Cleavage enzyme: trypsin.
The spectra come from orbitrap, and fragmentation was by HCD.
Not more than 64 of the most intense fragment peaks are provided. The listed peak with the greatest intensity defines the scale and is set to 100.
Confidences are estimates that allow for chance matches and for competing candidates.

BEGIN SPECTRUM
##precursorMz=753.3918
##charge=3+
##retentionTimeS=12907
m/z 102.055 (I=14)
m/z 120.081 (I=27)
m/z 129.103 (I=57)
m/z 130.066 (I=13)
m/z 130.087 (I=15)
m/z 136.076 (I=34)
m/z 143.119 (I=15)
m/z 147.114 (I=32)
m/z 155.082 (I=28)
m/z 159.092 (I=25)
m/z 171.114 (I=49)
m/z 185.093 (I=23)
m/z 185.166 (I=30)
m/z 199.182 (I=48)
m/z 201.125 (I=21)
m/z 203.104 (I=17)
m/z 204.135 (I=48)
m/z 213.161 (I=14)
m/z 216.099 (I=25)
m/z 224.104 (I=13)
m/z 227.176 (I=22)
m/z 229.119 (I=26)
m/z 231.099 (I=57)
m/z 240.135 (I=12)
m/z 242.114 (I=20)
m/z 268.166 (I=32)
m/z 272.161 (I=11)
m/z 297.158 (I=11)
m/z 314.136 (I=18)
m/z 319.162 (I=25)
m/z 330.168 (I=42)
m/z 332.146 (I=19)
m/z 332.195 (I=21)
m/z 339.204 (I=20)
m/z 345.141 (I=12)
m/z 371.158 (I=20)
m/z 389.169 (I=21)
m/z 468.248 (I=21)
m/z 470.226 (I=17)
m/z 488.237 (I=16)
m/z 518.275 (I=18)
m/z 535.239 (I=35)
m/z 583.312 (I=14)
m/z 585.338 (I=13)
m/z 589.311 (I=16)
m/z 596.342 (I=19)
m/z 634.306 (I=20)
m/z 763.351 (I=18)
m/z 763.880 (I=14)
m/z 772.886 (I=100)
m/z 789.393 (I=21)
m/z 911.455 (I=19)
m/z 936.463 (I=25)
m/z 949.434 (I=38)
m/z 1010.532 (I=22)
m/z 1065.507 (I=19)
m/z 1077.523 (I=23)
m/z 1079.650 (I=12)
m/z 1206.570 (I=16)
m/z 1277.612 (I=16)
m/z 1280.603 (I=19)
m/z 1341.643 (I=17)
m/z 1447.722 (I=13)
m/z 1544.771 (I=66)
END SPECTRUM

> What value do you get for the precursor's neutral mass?
Taking the proton mass 1.00728 off the m/z and then multiplying by 3 gives 2257.154 Da.

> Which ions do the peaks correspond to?
mz,ion
102.06,imm. E
129.10,y1-H2O+
130.09,y1-NH3+
143.12,a2+
147.11,y1+
159.09,imm. W
171.11,b2+
204.14,y2+
268.17,IPG internal
272.16,b3+
314.14,TTE-H2O internal
319.16,y3+
330.17,TEV internal
332.15,TTE internal
339.20,PGLA internal
389.17,GTTE internal
468.25,PGLAE internal
535.24,y5+
583.31,b6-H2O+
596.34,PGLAEK internal
634.31,y6+
763.35,y7+
763.88,y14-H2O++
772.89,y14++
949.43,y8+
1077.52,y9+
1206.57,y10+
1277.61,y11+
1447.72,y13+
1544.77,y14+

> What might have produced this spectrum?
IGTTEVIPGLAEKWEVSEDGK
Match confidence: confident, 99%
Not ruled out: none in contention

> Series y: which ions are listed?
y1, y2, y3, y5, y6, y7, y8, y9, y10, y11, y13 and y14.

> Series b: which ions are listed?
b2 and b3.

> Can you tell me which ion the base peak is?
Peak m/z 772.886 -> y14++: the last 14 residues (PGLAEKWEVSEDGK), charge 2+.

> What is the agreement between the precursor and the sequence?
Compared with the calculated m/z (753.3899), the error amounts to +2.6 ppm.